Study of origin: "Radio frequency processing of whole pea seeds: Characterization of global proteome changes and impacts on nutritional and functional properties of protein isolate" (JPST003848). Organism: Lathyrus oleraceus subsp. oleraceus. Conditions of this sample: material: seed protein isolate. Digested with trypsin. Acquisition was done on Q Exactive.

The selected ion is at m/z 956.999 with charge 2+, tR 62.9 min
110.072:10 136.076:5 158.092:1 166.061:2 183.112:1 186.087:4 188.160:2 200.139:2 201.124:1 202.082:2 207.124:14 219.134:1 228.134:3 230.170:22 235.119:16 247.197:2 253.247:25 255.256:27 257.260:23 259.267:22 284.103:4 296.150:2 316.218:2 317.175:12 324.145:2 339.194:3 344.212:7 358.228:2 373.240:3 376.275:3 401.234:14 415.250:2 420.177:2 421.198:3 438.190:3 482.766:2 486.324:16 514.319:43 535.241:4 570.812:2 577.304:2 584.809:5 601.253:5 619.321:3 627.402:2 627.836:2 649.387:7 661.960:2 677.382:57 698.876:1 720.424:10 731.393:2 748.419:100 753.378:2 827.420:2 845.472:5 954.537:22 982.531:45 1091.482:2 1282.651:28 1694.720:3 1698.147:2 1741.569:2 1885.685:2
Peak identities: 219.134 = y2+ | 344.212 = b1+ | 401.234 = b2+ | 514.319 = b3+ | 677.382 = b4+ | 748.419 = b5+ | 845.472 = b6+ | 982.531 = b7+ | 584.809 = b8++ | 1282.651 = b9+ | 201.124 = y2-H2O+ | 731.393 = b5-NH3+ | 482.766 = b7-H2O++ | 316.218 = a1+ | 373.240 = a2+ | 486.324 = a3+ | 649.387 = a4+ | 720.424 = a5+ | 954.537 = a7+ | 158.092 = NA-CO internal | 186.087 = NA internal | 200.139 = NI-CO internal | 202.082 = NS internal | 207.124 = PH-CO internal | 228.134 = NI internal | 235.119 = PH internal | 296.150 = HW-CO internal | 324.145 = HW internal | 421.198 = PHW internal | 438.190 = HWN internal | 535.241 = PHWN internal | 110.072 = imm(H) | 136.076 = imm(Y) | 230.170 = cleaved tag
Peptide candidates:
1. (tmt)-NGIYAPHWNINANSL, 99%
Formula: C84[13C]4H130N23[15N]O24
Monoisotopic mass: 1911.9794 Da
Explained intensity: 74%
Bonds covered: 10 of 14
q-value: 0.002
Neutral mass: 1911.983 Da
Order not shown by the fragments: I10-N13, S14-L15